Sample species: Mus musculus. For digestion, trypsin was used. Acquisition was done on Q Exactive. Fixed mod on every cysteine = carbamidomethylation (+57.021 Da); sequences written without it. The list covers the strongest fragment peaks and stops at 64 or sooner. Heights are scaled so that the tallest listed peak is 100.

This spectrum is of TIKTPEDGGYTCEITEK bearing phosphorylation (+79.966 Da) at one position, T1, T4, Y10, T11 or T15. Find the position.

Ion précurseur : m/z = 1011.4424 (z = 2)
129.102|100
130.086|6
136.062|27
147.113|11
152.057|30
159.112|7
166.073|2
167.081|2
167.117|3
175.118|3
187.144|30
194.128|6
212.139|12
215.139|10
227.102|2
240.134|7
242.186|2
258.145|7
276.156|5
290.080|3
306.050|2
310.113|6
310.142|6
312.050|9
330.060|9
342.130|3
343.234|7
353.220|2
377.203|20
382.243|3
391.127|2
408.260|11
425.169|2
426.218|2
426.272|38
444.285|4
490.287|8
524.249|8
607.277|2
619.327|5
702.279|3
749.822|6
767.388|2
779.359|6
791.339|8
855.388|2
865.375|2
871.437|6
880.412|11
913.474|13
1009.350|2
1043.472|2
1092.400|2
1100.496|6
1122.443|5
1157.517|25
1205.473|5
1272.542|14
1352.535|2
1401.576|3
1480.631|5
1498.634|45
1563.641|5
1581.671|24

The location is T4: TIKT(ph)PEDGGYTCEITEK. The modification must be on T4, not on T1, to fit b(2) at 215.139 and b(3) at 343.234. For y(10) at 1157.517, y(11) at 1272.542 and y(13) at 1498.634, T4 gives a match and placement on Y10 gives none. Compatible with y(10) at 1157.517, y(11) at 1272.542 and y(13) at 1498.634: T4. Not compatible: T11.

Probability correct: 99%
Annotated peaks: 129.102 y(1)-18, 130.086 y(1)-17, 147.113 y(1), 187.144 a(2), 215.139 b(2), 227.102 PE internal, 242.186 IK internal, 258.145 y(2)-18, 276.156 y(2), 290.080 CE internal, 310.113 KT(ph) internal, 342.130 PED internal, 343.234 b(3), 377.203 y(3), 391.127 TCE internal, 426.272 b(4)-98, 490.287 y(4), 524.249 b(4), 619.327 y(5), 702.279 b(12)^2+, 749.822 y(13)^2+, 767.388 b(7)-98, 779.359 y(6), 791.339 y(14)-98^2+, 855.388 y(15)-98^2+, 865.375 b(7), 880.412 y(7), 1043.472 y(8), 1100.496 y(9), 1157.517 y(10), 1272.542 y(11), 1401.576 y(12), 1480.631 y(13)-18, 1498.634 y(13), 1581.671 y(14)-98